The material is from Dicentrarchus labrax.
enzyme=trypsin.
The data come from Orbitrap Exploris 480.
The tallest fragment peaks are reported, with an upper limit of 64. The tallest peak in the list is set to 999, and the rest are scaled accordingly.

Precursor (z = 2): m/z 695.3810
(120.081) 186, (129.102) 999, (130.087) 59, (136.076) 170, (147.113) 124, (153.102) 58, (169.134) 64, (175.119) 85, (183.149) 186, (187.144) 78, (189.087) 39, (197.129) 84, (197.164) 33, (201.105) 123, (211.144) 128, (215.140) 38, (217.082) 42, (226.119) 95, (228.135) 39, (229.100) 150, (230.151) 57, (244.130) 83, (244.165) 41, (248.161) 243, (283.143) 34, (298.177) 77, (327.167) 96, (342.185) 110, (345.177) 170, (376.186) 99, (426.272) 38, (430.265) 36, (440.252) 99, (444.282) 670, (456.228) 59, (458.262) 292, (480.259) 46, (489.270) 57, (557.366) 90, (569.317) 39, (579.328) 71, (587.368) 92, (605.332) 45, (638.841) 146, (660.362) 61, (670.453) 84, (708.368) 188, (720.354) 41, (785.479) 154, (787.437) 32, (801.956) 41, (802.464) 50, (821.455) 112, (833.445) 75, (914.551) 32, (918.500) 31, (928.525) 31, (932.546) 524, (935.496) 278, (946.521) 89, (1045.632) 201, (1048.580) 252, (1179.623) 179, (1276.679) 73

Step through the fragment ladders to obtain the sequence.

With m/z 695.3810 and charge 2+, the precursor has a neutral mass of 1388.747 Da.

Series: y; read from: C-terminus; start: water plus a proton (19.018):
y1 175.119: +156.101 = R
y? 480.259: +305.140 = a gap (residues unknown)
y? 579.328: +99.069 = V
y? 708.368: +129.040 = E
y? 821.455: +113.087 = L/I
y? 935.496: +114.041 = N
y? 1048.580: +113.084 = L/I
y? 1179.623: +131.043 = M
y? 1276.679: +97.056 = P
Subtracting the last y ion from MH+: 113.08 = L/I

Series: b; read from: N-terminus; start: a proton (1.007):
b2 211.144: +210.137 = possibly L/I + P
b3 342.185: +131.041 = M
b5 569.317: +227.132 = possibly A + R, or L/I + N, or Q + V

So far the sequence reads LPMLNLEV<gap 305.140>R, with masses in place of the unread parts. Leu and Ile weigh the same, so both are written L.

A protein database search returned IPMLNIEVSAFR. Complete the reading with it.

SAF weighs 305.138, for the gap of 305.140.
Calculated mass 1388.749 Da; observed 1388.747 Da.

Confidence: near certain, 99%
Fragment assignments: 935.50: y8 | 1048.58: y9 | 708.37: y6 | 183.15: a2 | 120.08: imm(F) | 1179.62: y10 | 638.84: y11++ | 211.14: b2 | 821.46: y7 | 342.19: b3 | 175.12: y1 | 1276.68: y11 | 579.33: y5 | 456.23: int(PMLN) | 480.26: y4 | 569.32: b5